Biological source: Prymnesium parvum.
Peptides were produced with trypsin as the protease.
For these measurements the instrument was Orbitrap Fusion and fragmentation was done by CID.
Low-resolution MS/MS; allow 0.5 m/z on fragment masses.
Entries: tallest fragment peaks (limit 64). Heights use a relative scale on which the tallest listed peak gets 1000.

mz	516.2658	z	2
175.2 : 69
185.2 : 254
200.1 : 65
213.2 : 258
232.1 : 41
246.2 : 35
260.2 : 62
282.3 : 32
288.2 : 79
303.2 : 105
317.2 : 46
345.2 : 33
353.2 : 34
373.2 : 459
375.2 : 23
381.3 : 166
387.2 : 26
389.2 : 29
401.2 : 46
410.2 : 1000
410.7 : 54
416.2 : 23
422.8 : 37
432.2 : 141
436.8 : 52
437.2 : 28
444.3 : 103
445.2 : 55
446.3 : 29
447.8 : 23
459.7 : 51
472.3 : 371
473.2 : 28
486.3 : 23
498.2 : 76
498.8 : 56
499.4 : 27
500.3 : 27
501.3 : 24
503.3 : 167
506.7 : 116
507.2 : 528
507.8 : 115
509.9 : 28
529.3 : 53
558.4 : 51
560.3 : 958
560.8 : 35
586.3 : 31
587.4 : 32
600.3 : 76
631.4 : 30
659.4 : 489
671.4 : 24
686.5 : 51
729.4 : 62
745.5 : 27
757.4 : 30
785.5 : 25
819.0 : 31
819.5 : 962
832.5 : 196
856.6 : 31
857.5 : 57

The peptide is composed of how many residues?
A total of 9 residues.

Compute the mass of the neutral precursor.
Applying (m/z − 1.00728) × 2 yields 1030.517 Da.

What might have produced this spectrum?
LVC[Carbamidomethyl]VGAEQR (99%)

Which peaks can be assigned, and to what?
175.2 is y1 +R, 303.2 is y2 +Q, 432.2 is y3 +E, 503.3 is y4 +A, 560.3 is y5 +G, 659.4 is y6 +V, 819.5 is y7 +C[Carbamidomethyl], 410.2 is y7++, 213.2 is b2 +LV, 373.2 is b3 +C[Carbamidomethyl], 472.3 is b4 +V, 529.3 is b5 +G, 600.3 is b6 +A, 729.4 is b7 +E, 857.5 is b8 +Q, 486.3 is y4-NH3, 185.2 is a2, 345.2 is a3, 444.3 is a4, 507.2 is precursor-H2O++, 473.2 is b4 iso1

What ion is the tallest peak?
The m/z 410.2 peak is y7++, meaning the last 7 residues (CVGAEQR), charge 2+.

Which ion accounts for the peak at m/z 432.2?
The peak at m/z 432.2 is the ion y3, which here means the last 3 residues (EQR), charge 1+.

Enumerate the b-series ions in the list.
b2, b3, b4, b5, b6, b7 and b8.